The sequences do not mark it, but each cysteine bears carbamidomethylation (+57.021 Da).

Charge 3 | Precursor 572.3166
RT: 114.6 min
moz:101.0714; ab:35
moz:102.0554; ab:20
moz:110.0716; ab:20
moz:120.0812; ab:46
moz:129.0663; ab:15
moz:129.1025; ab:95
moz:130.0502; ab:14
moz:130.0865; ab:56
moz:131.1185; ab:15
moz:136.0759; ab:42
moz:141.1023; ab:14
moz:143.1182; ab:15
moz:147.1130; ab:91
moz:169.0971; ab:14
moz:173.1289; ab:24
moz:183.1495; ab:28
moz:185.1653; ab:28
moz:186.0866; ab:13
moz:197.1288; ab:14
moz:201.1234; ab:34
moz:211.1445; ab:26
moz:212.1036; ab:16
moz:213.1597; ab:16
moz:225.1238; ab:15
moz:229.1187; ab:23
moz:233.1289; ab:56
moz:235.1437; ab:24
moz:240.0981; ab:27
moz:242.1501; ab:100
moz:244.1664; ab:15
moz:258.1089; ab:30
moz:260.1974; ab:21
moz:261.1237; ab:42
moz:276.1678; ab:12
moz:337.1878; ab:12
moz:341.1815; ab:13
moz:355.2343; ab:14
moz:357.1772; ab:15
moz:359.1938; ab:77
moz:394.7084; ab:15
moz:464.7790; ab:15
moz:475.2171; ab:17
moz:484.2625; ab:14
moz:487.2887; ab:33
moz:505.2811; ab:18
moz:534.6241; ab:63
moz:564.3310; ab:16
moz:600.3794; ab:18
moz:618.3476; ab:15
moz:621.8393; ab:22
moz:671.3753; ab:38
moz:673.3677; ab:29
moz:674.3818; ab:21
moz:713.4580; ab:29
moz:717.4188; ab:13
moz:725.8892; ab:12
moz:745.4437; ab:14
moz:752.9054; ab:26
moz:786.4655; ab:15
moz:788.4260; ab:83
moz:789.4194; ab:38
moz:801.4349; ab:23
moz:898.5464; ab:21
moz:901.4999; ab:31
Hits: {"IPYVDTQGQLIKPDK": "99%"}
Elemental formula: C78H127N19O24 | Monoisotopic mass: 1713.9301 Da | Error: -1.3 ppm | Protein: UDP-N-acetylhexosamine pyrophosphorylase (UAP1, Q16222) | Location: 358-372 | Species: Homo sapiens | Measured neutral mass: 1713.928 Da | Residues whose order the peaks leave open: T6-Q7, G8-Q9, P13-D14
Fragment assignments: {"147.1130": "y1", "359.1938": "y3", "487.2887": "y4", "600.3794": "y5", "713.4580": "y6", "898.5464": "y8", "564.3310": "y10²⁺", "621.8393": "y11²⁺", "671.3753": "y12²⁺", "752.9054": "y13²⁺", "801.4349": "y14²⁺", "534.6241": "y14³⁺", "211.1445": "b2", "129.1025": "y1-H2O", "130.0865": "y1-NH3", "341.1815": "y3-H2O", "235.1437": "y4-H2O²⁺", "183.1495": "a2", "355.2343": "int(QLI)", "475.2171": "int(PYVD)", "101.0714": "immonium Q", "136.0759": "immonium Y"}

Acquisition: The sample originates from Homo sapiens. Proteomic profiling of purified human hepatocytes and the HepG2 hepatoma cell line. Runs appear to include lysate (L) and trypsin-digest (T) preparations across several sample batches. enzyme=trypsin. The peptide ions were fragmented by HCD.